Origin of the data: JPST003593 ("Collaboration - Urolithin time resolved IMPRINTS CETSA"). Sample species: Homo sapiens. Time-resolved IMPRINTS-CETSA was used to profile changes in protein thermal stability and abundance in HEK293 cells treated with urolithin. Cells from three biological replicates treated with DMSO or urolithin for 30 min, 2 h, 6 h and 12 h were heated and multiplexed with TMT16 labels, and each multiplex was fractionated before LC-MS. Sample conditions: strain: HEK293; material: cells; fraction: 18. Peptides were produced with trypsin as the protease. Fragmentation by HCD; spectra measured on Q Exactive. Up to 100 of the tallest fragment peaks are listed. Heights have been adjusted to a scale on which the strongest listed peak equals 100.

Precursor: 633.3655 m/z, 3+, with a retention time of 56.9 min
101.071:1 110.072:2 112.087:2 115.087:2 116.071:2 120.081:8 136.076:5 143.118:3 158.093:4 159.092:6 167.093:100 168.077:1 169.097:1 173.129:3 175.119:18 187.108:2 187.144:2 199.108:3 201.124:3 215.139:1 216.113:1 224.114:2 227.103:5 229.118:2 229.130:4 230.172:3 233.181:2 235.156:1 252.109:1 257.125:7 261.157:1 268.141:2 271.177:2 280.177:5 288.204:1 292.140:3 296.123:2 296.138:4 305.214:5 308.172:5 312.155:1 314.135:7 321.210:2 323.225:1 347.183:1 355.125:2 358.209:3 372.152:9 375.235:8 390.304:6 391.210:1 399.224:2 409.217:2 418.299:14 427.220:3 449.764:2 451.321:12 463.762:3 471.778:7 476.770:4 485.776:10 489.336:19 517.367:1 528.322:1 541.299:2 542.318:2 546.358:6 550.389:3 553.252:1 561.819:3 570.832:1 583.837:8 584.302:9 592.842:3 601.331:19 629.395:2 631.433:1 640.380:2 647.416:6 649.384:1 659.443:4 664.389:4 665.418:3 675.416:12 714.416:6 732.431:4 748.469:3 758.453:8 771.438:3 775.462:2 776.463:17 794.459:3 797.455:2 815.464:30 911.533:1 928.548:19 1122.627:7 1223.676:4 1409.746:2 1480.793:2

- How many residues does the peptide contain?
  13 residues.

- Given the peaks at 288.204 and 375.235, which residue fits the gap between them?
  Subtraction gives 87.031, which matches the residue mass of serine (S) (87.032).

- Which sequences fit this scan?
  [+304.2071]-IAWTH[+57.0215]ITIPESLR, probability 90%

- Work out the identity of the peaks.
  * 110.072 = imm(H)
* 112.087 = imm(R-NH3)
* 158.093 = y1-NH3
* 159.092 = imm(W)
* 173.129 = SL-CO internal
* 175.119 = y1
* 187.144 = IT-CO internal
* 199.108 = PE-CO internal
* 201.124 = SL internal
* 215.139 = IT internal
* 227.103 = PE internal
* 268.141 = TH[+57.0215]-CO internal
* 271.177 = y2-NH3
* 280.177 = H[+57.0215]I-CO internal
* 288.204 = y2
* 296.123 = PES-H2O internal
* 296.138 = TH[+57.0215] internal
* 305.214 = intact tag
* 308.172 = H[+57.0215]I internal
* 314.135 = PES internal
* 358.209 = y3-NH3
* 375.235 = y3
* 390.304 = a1
* 391.210 = TH[+57.0215]I-H2O internal
* 409.217 = TH[+57.0215]I internal
* 418.299 = b1
* 427.220 = IPES internal
* 476.770 = b5-H2O^2+
* 485.776 = b5^2+
* 489.336 = b2
* 542.318 = b6^2+
* 553.252 = AWTH[+57.0215] internal
* 561.819 = y9^2+
* 583.837 = b7-H2O^2+
* 584.302 = y5-NH3
* 592.842 = b7^2+
* 601.331 = y5
* 640.380 = b8-H2O^2+
* 647.416 = a3
* 649.384 = b8^2+
* 675.416 = b3
* 714.416 = y6
* 748.469 = a4
* 758.453 = b4-H2O
* 776.463 = b4
* 797.455 = y7-H2O
* 815.464 = y7
* 928.548 = y8
* 1122.627 = y9
* 1223.676 = y10
* 1409.746 = y11
* 1480.793 = y12

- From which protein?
  Toll-interacting protein (TOLLIP, Q9H0E2), residues 131 to 143.